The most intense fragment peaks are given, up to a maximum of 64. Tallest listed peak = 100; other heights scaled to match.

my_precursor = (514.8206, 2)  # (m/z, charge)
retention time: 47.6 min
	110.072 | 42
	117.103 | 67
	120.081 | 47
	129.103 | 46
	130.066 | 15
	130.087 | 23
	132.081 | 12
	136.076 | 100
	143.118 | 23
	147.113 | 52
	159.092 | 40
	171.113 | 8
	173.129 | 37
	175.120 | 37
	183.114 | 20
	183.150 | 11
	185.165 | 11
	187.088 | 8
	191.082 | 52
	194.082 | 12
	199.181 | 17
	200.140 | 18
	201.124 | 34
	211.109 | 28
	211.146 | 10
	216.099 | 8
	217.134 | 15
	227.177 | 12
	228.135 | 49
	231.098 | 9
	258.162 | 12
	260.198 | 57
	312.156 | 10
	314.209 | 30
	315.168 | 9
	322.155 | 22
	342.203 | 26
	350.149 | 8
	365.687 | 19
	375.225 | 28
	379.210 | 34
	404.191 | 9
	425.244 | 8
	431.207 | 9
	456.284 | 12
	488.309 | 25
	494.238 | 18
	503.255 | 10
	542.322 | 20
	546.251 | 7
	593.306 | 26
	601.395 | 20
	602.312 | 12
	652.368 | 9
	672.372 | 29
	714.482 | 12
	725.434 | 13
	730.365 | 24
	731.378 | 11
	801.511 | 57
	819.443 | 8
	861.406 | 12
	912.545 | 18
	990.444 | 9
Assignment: VQSLLIDIK - 75%; alternatively VQSLLLDIK - 20%
These differ only by I and L, which have the same mass.
Fragment ions for the first candidate: y1 147.11 | y2 260.20 | y3 375.23 | y4 488.31 | y5 601.40 | y6 714.48 | y7 801.51 | b2 228.14 | b3 315.17 | y1-H2O 129.10 | y1-NH3 130.09 | y8-NH3 912.55 | y8-H2O^2 456.28 | b2-NH3 211.11 | a2 200.14 | internal SLL 314.21 | internal LID 342.20
Looks chimeric with: YWVTEMHVDGFR [z=3] - y1 175.12 | b2 350.15 | y3 379.21 | y4 494.24 | y5 593.31 | y6 730.37 | y7 861.41 | y8 990.44

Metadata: Protease used: trypsin. Fragmentation mode: HCD.